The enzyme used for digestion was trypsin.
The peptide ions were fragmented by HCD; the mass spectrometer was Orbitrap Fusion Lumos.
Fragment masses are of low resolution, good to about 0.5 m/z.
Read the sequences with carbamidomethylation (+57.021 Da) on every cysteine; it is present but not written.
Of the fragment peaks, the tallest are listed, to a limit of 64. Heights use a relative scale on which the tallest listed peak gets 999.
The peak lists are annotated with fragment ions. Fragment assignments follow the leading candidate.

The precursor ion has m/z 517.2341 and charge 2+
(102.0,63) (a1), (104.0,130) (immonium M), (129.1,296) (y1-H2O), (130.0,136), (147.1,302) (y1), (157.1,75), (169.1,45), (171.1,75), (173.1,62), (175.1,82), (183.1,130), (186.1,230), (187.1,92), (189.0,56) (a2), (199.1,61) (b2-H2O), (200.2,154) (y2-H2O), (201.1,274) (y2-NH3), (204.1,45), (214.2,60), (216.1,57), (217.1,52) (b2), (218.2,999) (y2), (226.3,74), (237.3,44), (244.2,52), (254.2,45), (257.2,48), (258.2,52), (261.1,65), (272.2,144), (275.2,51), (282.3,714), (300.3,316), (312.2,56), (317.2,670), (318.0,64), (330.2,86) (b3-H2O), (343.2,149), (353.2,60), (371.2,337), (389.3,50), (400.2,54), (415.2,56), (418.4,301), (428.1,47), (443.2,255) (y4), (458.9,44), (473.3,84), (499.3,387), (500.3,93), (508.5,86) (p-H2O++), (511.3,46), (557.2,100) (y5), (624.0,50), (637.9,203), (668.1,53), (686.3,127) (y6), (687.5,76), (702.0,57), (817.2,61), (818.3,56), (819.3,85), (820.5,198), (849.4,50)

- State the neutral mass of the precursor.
  Evaluating 2 × (m/z − 1.00728) gives 1032.454 Da.

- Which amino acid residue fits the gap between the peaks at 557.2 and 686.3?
  The interval measures 129.1 and matches glutamate (E), residue mass 129.0.

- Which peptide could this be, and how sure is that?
    ESMENPQAK: 0.99

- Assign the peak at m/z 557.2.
  The ion y5 gives the peak at m/z 557.2; it corresponds to the last 5 residues (NPQAK), charge 1+.

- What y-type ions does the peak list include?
  y1, y2, y4, y5 and y6.